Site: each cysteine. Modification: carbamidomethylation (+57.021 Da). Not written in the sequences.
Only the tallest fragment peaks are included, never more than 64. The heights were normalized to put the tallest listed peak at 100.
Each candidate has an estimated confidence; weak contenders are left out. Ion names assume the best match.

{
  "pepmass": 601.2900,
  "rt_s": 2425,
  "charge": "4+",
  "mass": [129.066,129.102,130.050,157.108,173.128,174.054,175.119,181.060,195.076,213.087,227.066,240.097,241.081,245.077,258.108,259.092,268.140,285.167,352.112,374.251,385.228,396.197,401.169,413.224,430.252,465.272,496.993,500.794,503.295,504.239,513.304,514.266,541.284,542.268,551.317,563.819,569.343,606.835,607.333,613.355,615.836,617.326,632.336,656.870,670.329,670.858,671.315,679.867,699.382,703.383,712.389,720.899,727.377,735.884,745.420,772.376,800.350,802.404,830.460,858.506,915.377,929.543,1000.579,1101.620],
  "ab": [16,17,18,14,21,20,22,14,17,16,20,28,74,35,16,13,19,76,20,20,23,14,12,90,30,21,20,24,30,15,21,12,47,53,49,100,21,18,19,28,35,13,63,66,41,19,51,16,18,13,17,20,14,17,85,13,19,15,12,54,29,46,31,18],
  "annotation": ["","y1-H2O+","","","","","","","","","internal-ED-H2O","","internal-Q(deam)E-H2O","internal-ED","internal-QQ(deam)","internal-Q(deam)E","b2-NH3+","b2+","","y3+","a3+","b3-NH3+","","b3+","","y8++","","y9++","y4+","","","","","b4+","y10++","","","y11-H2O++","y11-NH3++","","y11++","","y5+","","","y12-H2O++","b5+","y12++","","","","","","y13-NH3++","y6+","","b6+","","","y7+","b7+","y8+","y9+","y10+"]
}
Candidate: RQQQ(deam)EEDEQETAALLEEARK
Match probability: 95%
Mods: deamidation on Q4; Calculated monoisotopic mass: 2401.1357 Da; Precursor mass error: -2.0 ppm; Explained intensity: 60%; Organism: Homo sapiens

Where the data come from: Sample origin: Homo sapiens. Protease for the digest: trypsin. The fragments were produced by HCD.